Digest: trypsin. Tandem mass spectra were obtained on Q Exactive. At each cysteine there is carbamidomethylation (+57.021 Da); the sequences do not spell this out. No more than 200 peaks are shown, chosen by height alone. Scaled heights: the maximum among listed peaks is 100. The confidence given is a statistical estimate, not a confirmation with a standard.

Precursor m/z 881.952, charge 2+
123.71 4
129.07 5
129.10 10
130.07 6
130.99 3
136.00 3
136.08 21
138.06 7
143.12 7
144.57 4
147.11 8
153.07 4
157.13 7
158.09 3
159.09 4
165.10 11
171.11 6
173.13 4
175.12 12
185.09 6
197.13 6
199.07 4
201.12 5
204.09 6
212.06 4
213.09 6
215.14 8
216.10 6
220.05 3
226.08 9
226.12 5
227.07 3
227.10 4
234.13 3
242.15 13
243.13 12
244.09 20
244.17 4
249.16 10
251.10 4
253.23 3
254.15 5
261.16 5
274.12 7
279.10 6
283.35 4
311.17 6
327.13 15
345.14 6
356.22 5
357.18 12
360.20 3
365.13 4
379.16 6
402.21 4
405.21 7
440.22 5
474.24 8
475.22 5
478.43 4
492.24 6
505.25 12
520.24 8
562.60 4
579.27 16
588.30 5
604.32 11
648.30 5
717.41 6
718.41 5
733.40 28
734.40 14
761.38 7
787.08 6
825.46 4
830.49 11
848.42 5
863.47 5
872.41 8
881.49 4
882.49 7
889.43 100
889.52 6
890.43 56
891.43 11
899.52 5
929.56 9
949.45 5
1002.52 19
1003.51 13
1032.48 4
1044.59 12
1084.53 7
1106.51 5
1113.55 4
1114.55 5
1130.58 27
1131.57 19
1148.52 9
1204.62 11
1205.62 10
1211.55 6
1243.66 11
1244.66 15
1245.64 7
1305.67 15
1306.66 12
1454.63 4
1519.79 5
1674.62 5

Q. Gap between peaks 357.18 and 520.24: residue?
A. Observed difference: 163.06. Matching residue: tyrosine (Y). Residue mass: 163.06.

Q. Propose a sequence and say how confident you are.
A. LGAN[Deamidated]YLQIPVNCPFR
How sure: very strong
Lower-ranked matches: none

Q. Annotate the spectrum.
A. 136.08 = Y immonium; 143.12 = a2; 158.09 = y1-NH3; 171.11 = b2; 175.12 = y1; 242.15 = b3; 244.09 = GAN[Deamidated] internal; 311.17 = PVN internal; 357.18 = b4; 402.21 = y3-NH3; 405.21 = YLQ internal; 492.24 = a5; 520.24 = b5; 579.27 = y4; 761.38 = b7; 872.41 = y7-NH3; 889.43 = y7; 890.43 = y7 iso1; 1002.52 = y8; 1113.55 = y9-NH3; 1114.55 = y9-NH3 iso1; 1130.58 = y9; 1243.66 = y10; 1244.66 = y10 iso1